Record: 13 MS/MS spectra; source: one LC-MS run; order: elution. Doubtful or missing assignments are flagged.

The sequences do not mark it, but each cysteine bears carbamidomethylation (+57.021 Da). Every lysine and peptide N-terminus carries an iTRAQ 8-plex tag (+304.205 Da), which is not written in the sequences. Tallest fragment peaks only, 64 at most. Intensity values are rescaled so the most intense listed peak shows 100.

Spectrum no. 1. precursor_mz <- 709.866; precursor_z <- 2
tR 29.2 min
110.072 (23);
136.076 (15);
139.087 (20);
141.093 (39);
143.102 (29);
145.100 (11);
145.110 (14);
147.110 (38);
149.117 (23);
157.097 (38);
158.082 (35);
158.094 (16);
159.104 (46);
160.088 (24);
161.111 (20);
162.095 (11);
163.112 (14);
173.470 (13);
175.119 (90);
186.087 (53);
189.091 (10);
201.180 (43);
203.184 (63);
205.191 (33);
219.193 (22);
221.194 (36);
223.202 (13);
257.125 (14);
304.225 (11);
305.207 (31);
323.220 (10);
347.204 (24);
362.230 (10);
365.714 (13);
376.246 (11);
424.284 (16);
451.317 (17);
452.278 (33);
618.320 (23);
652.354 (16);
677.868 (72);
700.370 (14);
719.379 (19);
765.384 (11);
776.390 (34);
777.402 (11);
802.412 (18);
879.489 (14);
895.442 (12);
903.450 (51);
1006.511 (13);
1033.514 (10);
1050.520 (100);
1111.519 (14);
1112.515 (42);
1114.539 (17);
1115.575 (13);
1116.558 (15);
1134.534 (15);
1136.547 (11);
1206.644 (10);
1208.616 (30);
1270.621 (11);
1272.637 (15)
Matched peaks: y1+ +R (175.119); y3+ +TA (347.204); y6+ +AAE (618.320); y7+ +T (719.379); b1+ +F (452.278); b3+ +TM[Oxidation] (700.370); y1-NH3+ (158.094); y9-CH4SO+ (903.450); b6-CH4SO+ (879.489); a1+ (424.284); p-CH4SO++ (677.868)
Rank 1: FTM[Oxidation]TAAETAR
Posterior probability: 0.55

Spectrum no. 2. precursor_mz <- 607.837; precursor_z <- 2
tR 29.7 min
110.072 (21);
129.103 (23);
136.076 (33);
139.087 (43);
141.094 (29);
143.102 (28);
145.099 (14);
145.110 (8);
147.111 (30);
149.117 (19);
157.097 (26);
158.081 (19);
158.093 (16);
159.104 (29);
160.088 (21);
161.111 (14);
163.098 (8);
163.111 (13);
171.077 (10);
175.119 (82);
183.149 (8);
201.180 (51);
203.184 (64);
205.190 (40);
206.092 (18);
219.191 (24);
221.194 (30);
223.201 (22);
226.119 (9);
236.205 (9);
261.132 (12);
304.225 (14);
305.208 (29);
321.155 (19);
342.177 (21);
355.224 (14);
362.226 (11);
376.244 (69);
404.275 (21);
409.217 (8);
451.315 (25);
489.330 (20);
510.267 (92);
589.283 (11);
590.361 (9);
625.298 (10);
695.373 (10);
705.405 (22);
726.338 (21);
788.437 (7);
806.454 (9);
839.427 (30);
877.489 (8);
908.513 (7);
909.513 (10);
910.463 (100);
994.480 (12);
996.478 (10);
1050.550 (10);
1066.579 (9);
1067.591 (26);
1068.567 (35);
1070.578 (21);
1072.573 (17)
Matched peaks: y1+ +R (175.119); y3+ +AY (409.217); y4+ +T (510.267); y5+ +D (625.298); y6+ +T (726.338); y7+ +I (839.427); b1+ +A (376.244); b2+ +I (489.330); b4+ +TD (705.405); b5+ +T (806.454); b6+ +A (877.489); y1-NH3+ (158.093); y2-NH3+ (321.155); b5-H2O+ (788.437); immonium Y (136.076)
Rank 1: AITDTAYR
Posterior probability: 0.99
Modifications: only the fixed ones
Theoretical neutral mass: 1213.6610 Da
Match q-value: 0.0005

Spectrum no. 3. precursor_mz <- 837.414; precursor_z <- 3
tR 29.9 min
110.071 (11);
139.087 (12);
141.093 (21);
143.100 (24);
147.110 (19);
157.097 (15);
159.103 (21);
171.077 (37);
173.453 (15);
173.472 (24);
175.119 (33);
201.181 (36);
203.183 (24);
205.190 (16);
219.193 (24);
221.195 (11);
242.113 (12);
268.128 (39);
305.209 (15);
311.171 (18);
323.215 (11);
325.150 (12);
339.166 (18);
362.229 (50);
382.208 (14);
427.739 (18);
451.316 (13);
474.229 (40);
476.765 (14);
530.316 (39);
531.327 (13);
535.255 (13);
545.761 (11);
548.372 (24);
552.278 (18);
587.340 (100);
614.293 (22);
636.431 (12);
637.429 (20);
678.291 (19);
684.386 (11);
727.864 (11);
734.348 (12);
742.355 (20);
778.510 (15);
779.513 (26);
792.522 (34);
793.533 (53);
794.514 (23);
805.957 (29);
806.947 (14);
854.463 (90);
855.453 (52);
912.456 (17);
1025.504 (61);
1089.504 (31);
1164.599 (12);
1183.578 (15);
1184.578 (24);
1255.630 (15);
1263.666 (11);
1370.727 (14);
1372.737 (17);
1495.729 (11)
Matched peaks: y1+ +R (175.119); y4+ +P[Oxidation]GE (474.229); y6+ +GM[Oxidation] (678.291); y10+ (1089.504); b1+ +G (362.229); b3+ +PA (530.316); b4+ +G (587.340); b5+ +P (684.386); b7+ +P[Oxidation]G (854.463); b12+ (1263.666); y9-CH4SO+ (912.456); y10-CH4SO+ (1025.504); internal-P[Oxidation]GA (242.113); internal-GPP[Oxidation] (268.128); internal-GPP[Oxidation]G (325.150); internal-AGPP[Oxidation] (339.166); tag ion (305.209)
Rank 1: GPAGPP[Oxidation]GPP[Oxidation]GAAGTP[Oxidation]GLQGM[Oxidation]P[Oxidation]GER
Posterior probability: 0.35

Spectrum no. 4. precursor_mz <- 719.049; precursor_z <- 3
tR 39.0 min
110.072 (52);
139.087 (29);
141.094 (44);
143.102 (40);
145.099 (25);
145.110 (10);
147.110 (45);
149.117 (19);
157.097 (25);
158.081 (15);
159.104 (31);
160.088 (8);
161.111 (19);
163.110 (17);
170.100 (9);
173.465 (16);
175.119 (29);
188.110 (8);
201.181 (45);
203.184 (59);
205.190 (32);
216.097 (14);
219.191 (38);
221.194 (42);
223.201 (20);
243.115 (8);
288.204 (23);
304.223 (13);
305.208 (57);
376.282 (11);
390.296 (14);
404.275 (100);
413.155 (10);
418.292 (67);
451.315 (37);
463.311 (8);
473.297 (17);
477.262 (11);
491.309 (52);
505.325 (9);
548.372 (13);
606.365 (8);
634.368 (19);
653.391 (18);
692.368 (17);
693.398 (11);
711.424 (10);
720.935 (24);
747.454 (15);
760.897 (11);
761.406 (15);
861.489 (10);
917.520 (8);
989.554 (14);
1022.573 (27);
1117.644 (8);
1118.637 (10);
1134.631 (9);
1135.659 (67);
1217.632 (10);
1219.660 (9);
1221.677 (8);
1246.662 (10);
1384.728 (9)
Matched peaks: no assignments
Rank 1: no reliable match

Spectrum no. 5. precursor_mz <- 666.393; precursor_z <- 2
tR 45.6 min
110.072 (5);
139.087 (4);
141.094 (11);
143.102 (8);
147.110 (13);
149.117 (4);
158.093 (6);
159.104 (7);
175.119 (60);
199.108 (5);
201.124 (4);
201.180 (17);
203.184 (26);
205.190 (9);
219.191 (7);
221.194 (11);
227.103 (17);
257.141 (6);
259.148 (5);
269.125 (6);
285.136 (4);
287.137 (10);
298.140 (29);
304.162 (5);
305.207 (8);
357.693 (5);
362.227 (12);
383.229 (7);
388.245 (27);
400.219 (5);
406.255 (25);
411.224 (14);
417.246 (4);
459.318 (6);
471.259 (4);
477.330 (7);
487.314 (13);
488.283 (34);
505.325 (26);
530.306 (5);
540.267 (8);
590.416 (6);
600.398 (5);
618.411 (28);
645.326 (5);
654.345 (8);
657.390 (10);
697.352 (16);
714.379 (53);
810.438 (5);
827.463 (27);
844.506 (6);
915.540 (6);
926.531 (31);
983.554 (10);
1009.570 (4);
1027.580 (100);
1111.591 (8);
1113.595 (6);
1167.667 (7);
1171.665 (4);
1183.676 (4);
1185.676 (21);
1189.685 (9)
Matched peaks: y1+ +R (175.119); y2+ +E (304.162); y3+ +L (417.246); y4+ +A (488.283); y6+ +PE (714.379); y6++ (357.693); y7+ +L (827.463); y8+ +V (926.531); b2+ +TV (505.325); b3+ +L (618.411); b5+ +PE (844.506); b6+ +A (915.540); y1-NH3+ (158.093); y2-NH3+ (287.137); y3-NH3+ (400.219); y4-NH3+ (471.259); y6-NH3+ (697.352); y7-NH3+ (810.438); b2-H2O+ (487.314); b3-H2O+ (600.398); a2+ (477.330); a3+ (590.416); p-H2O++ (657.390); internal-PE-CO (199.108); internal-PE (227.103); internal-PEA (298.140); internal-LPEA (411.224); internal-PEALE (540.267)
Rank 1: TVLPEALER
Posterior probability: 0.99
Modifications: only the fixed ones
Theoretical neutral mass: 1330.7763 Da
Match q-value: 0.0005

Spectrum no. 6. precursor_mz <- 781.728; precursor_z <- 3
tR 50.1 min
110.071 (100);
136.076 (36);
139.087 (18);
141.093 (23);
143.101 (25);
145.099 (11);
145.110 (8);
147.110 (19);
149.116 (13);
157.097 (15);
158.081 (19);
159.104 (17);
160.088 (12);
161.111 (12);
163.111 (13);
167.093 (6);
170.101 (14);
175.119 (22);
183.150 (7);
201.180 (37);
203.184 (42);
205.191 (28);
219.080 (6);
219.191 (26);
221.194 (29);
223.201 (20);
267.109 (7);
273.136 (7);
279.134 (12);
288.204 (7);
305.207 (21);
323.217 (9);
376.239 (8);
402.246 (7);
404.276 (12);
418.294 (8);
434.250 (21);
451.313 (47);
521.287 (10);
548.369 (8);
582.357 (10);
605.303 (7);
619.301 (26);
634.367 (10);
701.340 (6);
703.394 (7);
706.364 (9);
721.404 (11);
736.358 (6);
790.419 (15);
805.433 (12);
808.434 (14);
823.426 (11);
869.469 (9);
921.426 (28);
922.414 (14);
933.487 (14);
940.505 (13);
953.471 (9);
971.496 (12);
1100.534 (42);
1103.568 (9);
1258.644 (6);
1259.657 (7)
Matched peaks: y1+ +K (451.313); y2+ +M (582.357); y5+ +SAE (869.469); y6+ +A (940.505); y7+ +Y (1103.568); b1+ +E (434.250); b2+ +S (521.287); b3+ +L (634.367); b4+ +S (721.404); b5+ +S (808.434); b6+ +Y (971.496); b7+ +E (1100.534); b8++ +H (619.301); b10++ +YA (736.358); b4-H2O+ (703.394); b5-H2O+ (790.419); immonium H (110.071); immonium Y (136.076)
Rank 1: ESLSSYEHYASAEMK as its M+3 isotope
Posterior probability: 0.99
Modifications: only the fixed ones
Theoretical neutral mass: 2339.1565 Da
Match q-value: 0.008

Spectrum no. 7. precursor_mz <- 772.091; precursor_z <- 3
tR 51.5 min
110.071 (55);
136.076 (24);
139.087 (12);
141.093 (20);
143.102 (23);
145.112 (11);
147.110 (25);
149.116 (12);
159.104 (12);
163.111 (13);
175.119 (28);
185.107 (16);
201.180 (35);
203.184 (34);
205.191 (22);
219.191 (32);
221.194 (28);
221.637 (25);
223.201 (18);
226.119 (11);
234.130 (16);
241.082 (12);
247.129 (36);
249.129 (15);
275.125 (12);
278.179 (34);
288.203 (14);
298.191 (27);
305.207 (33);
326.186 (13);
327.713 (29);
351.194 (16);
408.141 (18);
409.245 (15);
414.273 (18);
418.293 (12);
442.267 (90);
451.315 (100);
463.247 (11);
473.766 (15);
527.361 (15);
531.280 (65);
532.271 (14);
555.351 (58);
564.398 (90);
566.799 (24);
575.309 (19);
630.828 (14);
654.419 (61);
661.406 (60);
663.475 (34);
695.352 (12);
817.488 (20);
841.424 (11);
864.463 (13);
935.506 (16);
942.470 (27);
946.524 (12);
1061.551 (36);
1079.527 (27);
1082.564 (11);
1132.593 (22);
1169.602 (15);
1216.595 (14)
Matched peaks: y1+ +K (451.315); y2+ +L (564.398); y3+ +V (663.475); b1+ +H (442.267); b1++ (221.637); b2+ +L (555.351); b2++ (278.179); b3+ +V (654.419); b3++ (327.713); b4+ +Y (817.488); b4++ (409.245); b5+ +E (946.524); b5++ (473.766); b6+ +D (1061.551); b6++ (531.280); b7+ +A (1132.593); b7++ (566.799); b8++ +Q (630.828); b9++ +E (695.352); a1+ (414.273); a2+ (527.361); internal-YED (408.141); immonium H (110.071); immonium Y (136.076)
Rank 1: HLVYEDAQENFVLK as its M+1 isotope
Posterior probability: 0.95
Next best: HLVYEDAQEN[Deamidated]FVLK, probability 0.05
Modifications: only the fixed ones
Theoretical neutral mass: 2312.2626 Da
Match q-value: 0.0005

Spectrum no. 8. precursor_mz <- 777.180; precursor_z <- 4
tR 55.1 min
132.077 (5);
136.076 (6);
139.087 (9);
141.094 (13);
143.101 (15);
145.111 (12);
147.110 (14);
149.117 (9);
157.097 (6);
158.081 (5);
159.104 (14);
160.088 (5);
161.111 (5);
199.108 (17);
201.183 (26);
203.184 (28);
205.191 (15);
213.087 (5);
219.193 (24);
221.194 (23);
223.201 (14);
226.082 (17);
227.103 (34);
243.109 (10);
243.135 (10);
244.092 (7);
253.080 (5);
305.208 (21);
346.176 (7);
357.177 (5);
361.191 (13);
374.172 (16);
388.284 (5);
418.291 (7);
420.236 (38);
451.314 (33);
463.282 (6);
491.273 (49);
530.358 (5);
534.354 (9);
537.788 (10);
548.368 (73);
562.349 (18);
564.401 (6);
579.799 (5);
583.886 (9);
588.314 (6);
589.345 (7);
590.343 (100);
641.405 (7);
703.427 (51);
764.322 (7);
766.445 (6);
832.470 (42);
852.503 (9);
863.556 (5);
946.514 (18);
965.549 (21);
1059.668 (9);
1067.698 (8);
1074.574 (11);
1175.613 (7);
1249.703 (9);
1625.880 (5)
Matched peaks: y1+ +K (451.314); y2+ +P (548.368); y4+ +SK (1067.698); y4++ (534.354); y5++ +V (583.886); y6++ +D (641.405); y9++ +FFQ (852.503); y11++ +PE (965.549); b1+ +D (420.236); b2+ +A (491.273); b3+ +V (590.343); b4+ +L (703.427); b5+ +E (832.470); b6+ +N (946.514); b7+ +Q (1074.574); b8+ +T (1175.613); y2-H2O+ (530.358); a2+ (463.282); a3+ (562.349); internal-TP (199.108); internal-EN-H2O (226.082); internal-PE (227.103); internal-NQ (243.109); internal-LE (243.135); internal-EN (244.092); internal-LEN (357.177); internal-PEF (374.172); internal-PEFFQD (764.322)
Rank 1: DAVLENQTPEFFQDVSKPK as its M+1 isotope
Posterior probability: 0.99
Modifications: only the fixed ones
Theoretical neutral mass: 3103.6958 Da
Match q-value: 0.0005

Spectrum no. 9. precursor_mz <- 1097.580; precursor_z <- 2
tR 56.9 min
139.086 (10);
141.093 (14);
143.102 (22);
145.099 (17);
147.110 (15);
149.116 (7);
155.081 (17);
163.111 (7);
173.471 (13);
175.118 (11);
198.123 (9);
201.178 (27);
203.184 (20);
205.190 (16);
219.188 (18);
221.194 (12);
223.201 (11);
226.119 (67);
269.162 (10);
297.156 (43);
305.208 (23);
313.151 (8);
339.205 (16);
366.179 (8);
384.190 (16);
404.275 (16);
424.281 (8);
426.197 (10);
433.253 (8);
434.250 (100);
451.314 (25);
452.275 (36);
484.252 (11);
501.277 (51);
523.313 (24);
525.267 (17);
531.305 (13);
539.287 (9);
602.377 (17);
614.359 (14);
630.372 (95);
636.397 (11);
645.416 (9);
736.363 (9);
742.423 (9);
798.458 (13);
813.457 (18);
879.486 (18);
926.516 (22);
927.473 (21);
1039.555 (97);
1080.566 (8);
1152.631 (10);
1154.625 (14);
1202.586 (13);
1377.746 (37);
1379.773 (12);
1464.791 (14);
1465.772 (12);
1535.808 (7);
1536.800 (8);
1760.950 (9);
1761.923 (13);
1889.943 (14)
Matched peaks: y1+ +R (175.118); y4+ +PQT (501.277); y5+ +L (614.359); y6+ +Q (742.423); y7+ +A (813.457); y9+ +PE (1039.555); y10+ +L (1152.631); y12+ +PQ (1377.746); y13+ +S (1464.791); y14+ +A (1535.808); y17+ +PGA (1760.950); b1+ +E (434.250); b2+ +P (531.305); y4-NH3+ (484.252); internal-PGA (226.119); internal-PGAA (297.156); internal-SPQ (313.151); internal-ASPQ (384.190); internal-PEAQ (426.197); y14+ 13C (1536.800)
Rank 1: EPGAASPQLPEAQLPQTR
Posterior probability: 0.99
Modifications: only the fixed ones
Theoretical neutral mass: 2193.1696 Da
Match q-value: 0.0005

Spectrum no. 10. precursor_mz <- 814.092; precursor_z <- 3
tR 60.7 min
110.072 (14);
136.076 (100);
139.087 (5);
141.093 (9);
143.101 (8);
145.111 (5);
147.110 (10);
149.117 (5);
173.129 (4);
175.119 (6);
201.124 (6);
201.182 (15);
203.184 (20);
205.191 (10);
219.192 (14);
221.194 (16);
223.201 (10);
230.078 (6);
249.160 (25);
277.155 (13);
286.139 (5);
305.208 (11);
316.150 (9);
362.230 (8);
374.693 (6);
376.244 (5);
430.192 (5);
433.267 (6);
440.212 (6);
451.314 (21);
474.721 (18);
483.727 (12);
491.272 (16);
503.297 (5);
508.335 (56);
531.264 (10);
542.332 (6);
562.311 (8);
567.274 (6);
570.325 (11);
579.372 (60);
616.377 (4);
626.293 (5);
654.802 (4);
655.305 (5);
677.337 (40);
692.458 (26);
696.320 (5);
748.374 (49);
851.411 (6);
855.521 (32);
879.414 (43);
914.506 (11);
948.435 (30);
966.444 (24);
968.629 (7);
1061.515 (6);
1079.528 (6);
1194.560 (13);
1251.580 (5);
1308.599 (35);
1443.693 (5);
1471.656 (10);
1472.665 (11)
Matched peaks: y1+ +K (451.314); y2+ +G (508.335); y3+ +A (579.372); y4+ +I (692.458); y5+ +Y (855.521); b1+ +G (362.230); b2+ +E (491.272); b3+ +A (562.311); b4+ +D (677.337); b5+ +A (748.374); b6+ +M (879.414); b7+ +S (966.444); b8+ +L (1079.528); b9+ +D (1194.560); b10+ +G (1251.580); b11+ +G (1308.599); b12+ +Y (1471.656); b7-H2O+ (948.435); b8-H2O+ (1061.515); internal-SL-CO (173.129); internal-SL (201.124); internal-DGG (230.078); internal-YI-CO (249.160); internal-YI (277.155); internal-LDG (286.139); internal-SLD (316.150); internal-YIY (440.212); immonium Y (136.076); tag ion (305.208); b12+ 13C (1472.665)
Rank 1: GEADAMSLDGGYIYIAGK as its M+1 isotope
Posterior probability: 0.99
Modifications: only the fixed ones
Theoretical neutral mass: 2438.2613 Da
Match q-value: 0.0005

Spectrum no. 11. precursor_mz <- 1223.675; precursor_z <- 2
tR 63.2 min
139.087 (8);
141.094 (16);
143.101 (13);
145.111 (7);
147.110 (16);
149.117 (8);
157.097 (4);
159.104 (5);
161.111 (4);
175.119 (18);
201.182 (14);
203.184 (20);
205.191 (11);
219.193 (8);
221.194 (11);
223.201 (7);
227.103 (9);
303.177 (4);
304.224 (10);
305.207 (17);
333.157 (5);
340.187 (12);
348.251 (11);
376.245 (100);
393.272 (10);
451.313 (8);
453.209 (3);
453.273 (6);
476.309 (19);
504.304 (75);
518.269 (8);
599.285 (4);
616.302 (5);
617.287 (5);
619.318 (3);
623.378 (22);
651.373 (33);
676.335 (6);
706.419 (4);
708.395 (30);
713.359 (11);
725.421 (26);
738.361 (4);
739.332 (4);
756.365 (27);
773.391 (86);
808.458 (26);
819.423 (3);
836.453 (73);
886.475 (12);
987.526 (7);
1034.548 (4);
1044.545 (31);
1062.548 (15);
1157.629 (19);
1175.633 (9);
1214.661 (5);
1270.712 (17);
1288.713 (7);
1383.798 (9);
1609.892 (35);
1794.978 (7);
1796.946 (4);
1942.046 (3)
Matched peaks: y1+ +R (175.119); y2+ +Q (303.177); y5+ +GGT (518.269); y6+ +T (619.318); y7+ +G (676.335); y8+ +P (773.391); y9+ +I (886.475); y10+ +T (987.526); y11+ +G (1044.545); y12+ +L (1157.629); y13+ +L (1270.712); y14+ +I (1383.798); y16+ +PE (1609.892); y18+ +GQ (1794.978); y19+ +F (1942.046); b1+ +A (376.245); b2+ +Q (504.304); b3+ +F (651.373); b4+ +G (708.395); b5+ +Q (836.453); b7+ +PE (1062.548); b8+ +I (1175.633); b9+ +L (1288.713); y8-NH3+ (756.365); b5-NH3+ (819.423); a1+ (348.251); a2+ (476.309); a3+ (623.378); a5+ (808.458); p-NH3++ (1214.661); internal-PE (227.103); internal-QFG (333.157); internal-PEI (340.187); internal-PEIL (453.273)
Rank 1: AQFGQPEILLGTIPGTGGTQR as its M+1 isotope
Posterior probability: 0.99
Modifications: only the fixed ones
Theoretical neutral mass: 2444.3330 Da
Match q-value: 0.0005

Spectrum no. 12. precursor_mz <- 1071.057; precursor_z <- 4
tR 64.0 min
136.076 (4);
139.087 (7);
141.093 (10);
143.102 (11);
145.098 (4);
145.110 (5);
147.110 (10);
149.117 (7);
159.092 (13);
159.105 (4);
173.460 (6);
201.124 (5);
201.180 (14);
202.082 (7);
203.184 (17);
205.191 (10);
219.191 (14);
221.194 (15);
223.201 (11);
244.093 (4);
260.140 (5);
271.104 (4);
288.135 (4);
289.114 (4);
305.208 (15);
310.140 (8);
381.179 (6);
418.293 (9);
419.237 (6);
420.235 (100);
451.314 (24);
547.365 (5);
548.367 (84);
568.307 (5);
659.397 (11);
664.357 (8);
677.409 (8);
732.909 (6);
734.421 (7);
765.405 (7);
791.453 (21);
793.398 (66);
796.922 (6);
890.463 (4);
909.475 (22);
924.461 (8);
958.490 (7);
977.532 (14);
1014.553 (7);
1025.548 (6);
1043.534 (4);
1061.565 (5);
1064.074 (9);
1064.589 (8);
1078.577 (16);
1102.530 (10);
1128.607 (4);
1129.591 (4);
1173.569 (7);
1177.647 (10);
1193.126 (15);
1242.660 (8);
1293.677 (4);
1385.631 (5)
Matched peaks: y1+ +K (451.314); y2+ +P (548.367); y3+ +E (677.409); y4+ +N (791.453); y5+ +W (977.532); y6+ +T (1078.577); y7+ +V (1177.647); b1+ +D (420.235); b3+ +PF (664.357); b4+ +E (793.398); b5+ +P (890.463); b7+ +PD (1102.530); b8+ +A (1173.569); b10+ +PD (1385.631); b11++ +K (909.475); b13++ +PI (1014.553); b14++ +V (1064.074); b15++ +E (1128.607); b16++ +E (1193.126); b17++ +V (1242.660); y3-H2O+ (659.397); y6-NH3+ (1061.565); a4+ (765.405); internal-VT (201.124); internal-SN (202.082); internal-NE (244.093); internal-TW-CO (260.140); internal-SNS-H2O (271.104); internal-TW (288.135); internal-SNS (289.114); internal-PPD (310.140); immonium W (159.092)
Rank 1: DPFEPPDAPDKPIVEEVTSNSMVVTWNEPK as its M+1 isotope
Posterior probability: 0.85
Next best: DPFEPPDAPDKPIVEEVTSN[Deamidated]SMVVTWNEPK, probability 0.10
Modifications: only the fixed ones
Theoretical neutral mass: 4279.2127 Da
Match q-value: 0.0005

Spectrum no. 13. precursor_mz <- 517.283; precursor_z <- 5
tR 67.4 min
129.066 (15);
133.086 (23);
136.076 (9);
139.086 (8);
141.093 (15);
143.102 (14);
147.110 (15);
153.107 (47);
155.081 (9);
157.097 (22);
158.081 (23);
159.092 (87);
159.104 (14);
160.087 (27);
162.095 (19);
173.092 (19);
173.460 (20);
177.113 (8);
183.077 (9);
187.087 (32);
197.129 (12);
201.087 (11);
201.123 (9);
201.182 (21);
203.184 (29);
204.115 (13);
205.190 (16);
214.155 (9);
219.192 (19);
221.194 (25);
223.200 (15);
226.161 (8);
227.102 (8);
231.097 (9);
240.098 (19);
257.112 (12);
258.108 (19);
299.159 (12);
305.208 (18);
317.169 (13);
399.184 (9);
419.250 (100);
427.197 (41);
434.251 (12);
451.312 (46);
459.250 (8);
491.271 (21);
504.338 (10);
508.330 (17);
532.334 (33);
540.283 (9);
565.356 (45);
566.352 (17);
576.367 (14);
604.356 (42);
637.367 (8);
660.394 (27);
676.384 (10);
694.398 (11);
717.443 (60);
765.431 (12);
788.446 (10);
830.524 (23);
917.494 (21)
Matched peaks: y1+ +K (451.312); y1++ (226.161); y2+ +G (508.330); y3+ +G (565.356); y4+ +E (694.398); y5+ +A (765.431); b1+ +N (419.250); b2+ +L (532.334); b3+ +Q (660.394); b4+ +Q (788.446); b5+ +E (917.494); y4-H2O+ (676.384); a2+ (504.338); internal-AEG (258.108); tag ion (305.208)
Rank 1: NLQQEISDLTEQIAEGGK as its M+1 isotope
Posterior probability: 0.98
Modifications: only the fixed ones
Theoretical neutral mass: 2580.3856 Da
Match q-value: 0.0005

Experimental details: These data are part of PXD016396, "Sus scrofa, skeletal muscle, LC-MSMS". Sampled organism(s): Sus scrofa domesticus. Experimental condition: run type: fraction series; strain: Duroc x Landrace x Large White crossbred; material: longissimus dorsi skeletal muscle; multiplexed diets: control (1.31% lysine), lysine deficiency (0.83% lysine), lysine rescue, pooled reference; fraction: 12. The peptides come from proteins digested with trypsin. MS2 spectra: HCD, acquired on Orbitrap Fusion.